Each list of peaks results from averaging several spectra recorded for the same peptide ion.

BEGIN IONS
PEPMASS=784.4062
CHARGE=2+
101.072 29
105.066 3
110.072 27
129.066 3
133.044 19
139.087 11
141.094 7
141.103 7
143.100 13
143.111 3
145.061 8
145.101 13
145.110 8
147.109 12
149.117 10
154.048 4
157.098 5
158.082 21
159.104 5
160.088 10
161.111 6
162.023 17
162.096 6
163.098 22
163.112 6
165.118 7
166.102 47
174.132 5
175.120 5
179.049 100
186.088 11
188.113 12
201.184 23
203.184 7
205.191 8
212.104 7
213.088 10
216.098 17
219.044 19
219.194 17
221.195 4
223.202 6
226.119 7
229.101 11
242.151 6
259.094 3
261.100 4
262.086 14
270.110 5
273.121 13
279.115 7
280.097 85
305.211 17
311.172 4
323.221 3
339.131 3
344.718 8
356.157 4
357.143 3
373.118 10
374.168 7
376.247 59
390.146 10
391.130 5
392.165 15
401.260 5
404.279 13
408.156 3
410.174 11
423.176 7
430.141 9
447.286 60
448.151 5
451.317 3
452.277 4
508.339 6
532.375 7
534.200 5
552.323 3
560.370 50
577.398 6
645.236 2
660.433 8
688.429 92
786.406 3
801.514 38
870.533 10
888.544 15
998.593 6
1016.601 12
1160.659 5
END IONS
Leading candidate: [iTRAQ8plex]-AALQISQSGQTC[Carbamidomethyl]
Probability correct: 0.99
PTMs: an iTRAQ 8-plex tag on the N-terminus and carbamidomethylation on C12; Elemental formula: C57[13C]7H110N19[15N]O23S; Protein: Succinate dehydrogenase flavoprotein subunit (sdhA, P0AC41); Residues the ladder does not order: S8-G9
Explained peaks: 101.072: immonium Q | 133.044: immonium C(cam) | 145.061: int(SG) | 179.049: y1 | 186.088: int(GQ) | 216.098: int(SQ) | 242.151: int(LQ) | 262.086: y2-H2O | 273.121: int(QSG) | 280.097: y2 | 305.211: tag ion | 374.168: int(SGQT) | 376.247: b1 | 390.146: y3-H2O | 391.130: y3-NH3 | 408.156: y3 | 447.286: b2 | 448.151: y4-NH3 | 532.375: a3 | 534.200: y5-H2O | 560.370: b3 | 660.433: a4 | 688.429: b4 | 801.514: b5 | 870.533: b6-H2O | 888.544: b6 | 998.593: b7-H2O | 1016.601: b7 | 1160.659: b9

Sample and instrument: Sample source (organism): Escherichia coli. The technique used to fragment the peptides was HCD.